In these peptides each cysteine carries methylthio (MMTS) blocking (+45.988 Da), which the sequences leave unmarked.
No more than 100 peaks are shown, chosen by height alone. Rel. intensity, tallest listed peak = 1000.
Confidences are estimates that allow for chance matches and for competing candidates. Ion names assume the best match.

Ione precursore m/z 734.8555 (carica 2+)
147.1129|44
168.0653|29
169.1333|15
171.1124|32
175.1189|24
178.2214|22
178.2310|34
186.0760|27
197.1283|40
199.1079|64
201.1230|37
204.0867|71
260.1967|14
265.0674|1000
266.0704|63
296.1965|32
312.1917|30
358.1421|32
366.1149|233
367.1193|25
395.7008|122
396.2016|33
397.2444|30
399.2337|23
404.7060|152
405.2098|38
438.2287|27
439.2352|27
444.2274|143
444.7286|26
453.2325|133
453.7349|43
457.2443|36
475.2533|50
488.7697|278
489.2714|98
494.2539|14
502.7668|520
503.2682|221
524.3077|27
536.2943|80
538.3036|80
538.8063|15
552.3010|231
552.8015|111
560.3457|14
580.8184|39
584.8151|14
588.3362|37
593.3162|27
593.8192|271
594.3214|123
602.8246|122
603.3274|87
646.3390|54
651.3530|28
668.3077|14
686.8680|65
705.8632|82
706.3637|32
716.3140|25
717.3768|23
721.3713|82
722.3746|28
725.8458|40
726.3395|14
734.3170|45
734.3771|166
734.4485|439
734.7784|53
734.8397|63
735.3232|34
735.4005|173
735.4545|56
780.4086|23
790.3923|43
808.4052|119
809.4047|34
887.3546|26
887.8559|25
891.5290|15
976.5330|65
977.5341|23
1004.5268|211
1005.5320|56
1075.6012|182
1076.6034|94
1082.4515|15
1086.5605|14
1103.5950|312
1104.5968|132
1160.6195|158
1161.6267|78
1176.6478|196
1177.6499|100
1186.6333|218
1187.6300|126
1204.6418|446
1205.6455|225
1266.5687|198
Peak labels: y2 265.0674, b9^2+ 502.7668, b11 1204.6418, b10 1103.5950, b11-H2O^2+ 593.8192, y3 366.1149, b10^2+ 552.3010, b11 iso1 1205.6455, b9^2+ iso1 503.2682, b11-H2O 1186.6333, b9 1004.5268, a11 1176.6478, a10 1075.6012, b7^2+ 404.7060, b8-H2O^2+ 444.2274, b8^2+ 453.2325, b10 iso1 1104.5968, b11-H2O iso1 1187.6300, b11-H2O^2+ iso1 594.3214, b7-H2O^2+ 395.7008, b11^2+ 602.8246, b7 808.4052, b10^2+ iso1 552.8015, a11 iso1 1177.6499, a10 iso1 1076.6034, b11^2+ iso1 603.3274, b6 721.3713, b4 536.2943, a9 976.5330, int(TP) 199.1079, y2 iso1 266.0704, b9 iso1 1005.5320, b8^2+ iso1 453.7349, b7-H2O 790.3923, p-H2O^2+ 725.8458, int(PV) 197.1283, b7^2+ iso1 405.2098, int(VT) 201.1230, b7 iso1 809.4047, b7-H2O^2+ iso1 396.2016, int(TP-CO) 171.1124, int(PVV) 296.1965, int(PVVT) 397.2444, b6 iso1 722.3746, b12^2+ 651.3530, b5 593.3162, b8-H2O^2+ iso1 444.7286, y3 iso1 367.1193, b3 399.2337, a9 iso1 977.5341, a7 780.4086, int(PV-CO) 169.1333, b10-NH3 1086.5605, b9-NH3^2+ 494.2539
Call: RELHGQSPVVTPC - firm, 99%
Modifications: only the fixed ones; Monoisotopic mass: 1467.6963 Da; Precursor mass error: +0.1 ppm; Explained intensity: 70%; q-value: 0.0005; Neutral mass: 1467.696 Da; Peptide ends: one end was not made by the enzyme; Residues whose order the peaks leave open: R1-L3

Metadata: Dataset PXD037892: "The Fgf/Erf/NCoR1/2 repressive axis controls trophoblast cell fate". The sample analysed here came from Mus musculus. Recorded for this sample: strain: TSGFP trophoblast stem cell line; material: trophoblast stem cells; genotype: Tbl1x-3xFlag overexpression; treatment: PD0325901; dose: 3 µM; extract: anti-FLAG co-immunoprecipitation of nuclear extract, on-bead digest; method: Orbitrap Fusion Lumos. The digest was prepared with trypsin. Peptide fragmentation: HCD.